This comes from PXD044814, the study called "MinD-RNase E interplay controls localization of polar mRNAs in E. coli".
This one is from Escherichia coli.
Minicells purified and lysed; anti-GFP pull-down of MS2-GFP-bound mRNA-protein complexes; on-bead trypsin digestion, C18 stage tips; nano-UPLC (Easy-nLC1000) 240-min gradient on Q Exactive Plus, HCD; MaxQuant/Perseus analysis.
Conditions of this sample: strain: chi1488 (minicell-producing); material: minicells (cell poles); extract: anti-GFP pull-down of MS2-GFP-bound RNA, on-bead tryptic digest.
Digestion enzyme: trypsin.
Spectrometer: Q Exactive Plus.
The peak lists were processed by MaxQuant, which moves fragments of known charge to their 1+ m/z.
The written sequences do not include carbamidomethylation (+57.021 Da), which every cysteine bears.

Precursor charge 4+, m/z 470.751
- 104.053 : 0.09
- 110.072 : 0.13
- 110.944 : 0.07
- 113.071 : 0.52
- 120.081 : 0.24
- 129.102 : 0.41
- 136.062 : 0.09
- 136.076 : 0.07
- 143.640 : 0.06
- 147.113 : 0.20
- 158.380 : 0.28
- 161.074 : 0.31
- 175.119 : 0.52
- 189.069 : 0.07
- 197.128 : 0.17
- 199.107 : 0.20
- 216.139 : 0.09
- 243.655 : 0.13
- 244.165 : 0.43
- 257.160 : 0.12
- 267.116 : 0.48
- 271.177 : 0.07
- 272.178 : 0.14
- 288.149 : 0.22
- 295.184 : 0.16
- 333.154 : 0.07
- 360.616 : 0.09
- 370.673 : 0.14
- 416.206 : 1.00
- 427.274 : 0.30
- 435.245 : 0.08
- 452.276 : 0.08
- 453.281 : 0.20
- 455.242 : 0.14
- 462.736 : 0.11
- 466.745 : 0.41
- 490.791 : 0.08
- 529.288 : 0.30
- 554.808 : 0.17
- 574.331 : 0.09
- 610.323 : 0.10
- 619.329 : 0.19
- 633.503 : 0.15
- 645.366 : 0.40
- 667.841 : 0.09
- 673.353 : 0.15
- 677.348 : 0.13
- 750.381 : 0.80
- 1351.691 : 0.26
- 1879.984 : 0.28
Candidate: RMQLNEELRHEVTPK
Conf.: near certain
Other possibilities: n/a
Mods: none
Molecular formula: C79H134N26O25S
Theoretical neutral mass: 1878.9734 Da
Matched intensity: 35%
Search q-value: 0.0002
Organism: Escherichia coli
Order taken from the database: R1-M2, E7-T13
Assignments: imm M at 104.05, imm H at 110.07, y1-18 at 129.10, y1 at 147.11, y2 at 244.17, b2 at 288.15, b3 at 416.21, b4 at 529.29, y9^2+ at 554.81, y10-18^2+ at 610.32, y10^2+ at 619.33, y11-17^2+ at 667.84, y11 at 1351.69, parent at 1879.98